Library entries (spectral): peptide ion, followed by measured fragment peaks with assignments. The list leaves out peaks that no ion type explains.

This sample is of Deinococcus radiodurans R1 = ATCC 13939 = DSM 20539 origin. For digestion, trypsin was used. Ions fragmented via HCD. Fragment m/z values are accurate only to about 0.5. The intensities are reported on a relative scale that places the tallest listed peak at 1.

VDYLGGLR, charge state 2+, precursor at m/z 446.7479
- 136.1 | 0.852 [imm. Y]
- 157.3 | 0.072 [y1-H2O]
- 158.1 | 0.083 [y1-NH3]
- 175.1 | 0.185 [y1]
- 187.2 | 0.194 [a2]
- 215.1 | 0.290 [b2]
- 345.3 | 0.073 [y3]
- 378.2 | 0.108 [b3]
- 385.2 | 0.108 [y4-NH3]
- 402.3 | 1.000 [y4]
- 498.3 | 0.075 [y5-NH3]
- 515.5 | 0.566 [y5]
- 661.5 | 0.077 [y6-NH3]
- 678.6 | 0.746 [y6]
- 679.4 | 0.101 [y6+i]
- 793.5 | 0.681 [y7]
- 794.6 | 0.088 [y7+i]
Assignment confidence: 99%

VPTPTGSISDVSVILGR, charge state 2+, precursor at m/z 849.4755
- 169.2 | 0.193 [a2]
- 197.2 | 0.317 [b2]
- 298.2 | 0.291 [b3]
- 345.4 | 0.176 [y3]
- 458.4 | 0.185 [y4]
- 644.5 | 0.210 [y6]
- 701.2 | 1.000 [y14^2]
- 742.7 | 0.315 [y15-H2O^2]
- 751.8 | 0.228 [y15^2]
- 800.1 | 0.282 [y16^2]
- 858.7 | 0.182 [y8]
- 945.7 | 0.671 [y9]
- 946.7 | 0.225 [y9+i]
- 1058.8 | 0.197 [y10]
- 1059.8 | 0.169 [y10+i]
- 1145.8 | 0.173 [y11]
- 1202.9 | 0.411 [y12]
- 1203.8 | 0.244 [y12+i]
- 1304.0 | 0.210 [y13]
- 1401.0 | 0.835 [y14]
- 1402.1 | 0.527 [y14+i]
- 1502.2 | 0.290 [y15]
- 1503.1 | 0.170 [y15+i]
Assignment confidence: 99%

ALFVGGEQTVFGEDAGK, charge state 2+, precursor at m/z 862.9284
- 157.2 | 0.248 [a2]
- 185.3 | 0.933 [b2]
- 332.2 | 0.482 [b3]
- 460.5 | 0.311 [a5]
- 576.2 | 0.323 [y6]
- 723.5 | 0.473 [y7]
- 822.6 | 0.376 [y8]
- 923.6 | 0.285 [y9]
- 1051.7 | 0.322 [y10]
- 1237.7 | 0.352 [y12]
- 1238.6 | 0.289 [y12+i]
- 1294.8 | 1.000 [y13]
- 1295.9 | 0.550 [y13+i]
Assignment confidence: 99%

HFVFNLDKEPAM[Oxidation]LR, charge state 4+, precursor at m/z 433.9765
- 175.2 | 0.482 [y1]
- 285.2 | 0.847 [b2]
- 288.3 | 0.300 [y2]
- 323.2 | 0.292 [b5^2]
- 384.4 | 1.000 [b3]
- 531.4 | 0.506 [b4]
- 603.5 | 0.691 [y5]
- 645.4 | 0.344 [b5]
Assignment confidence: 99%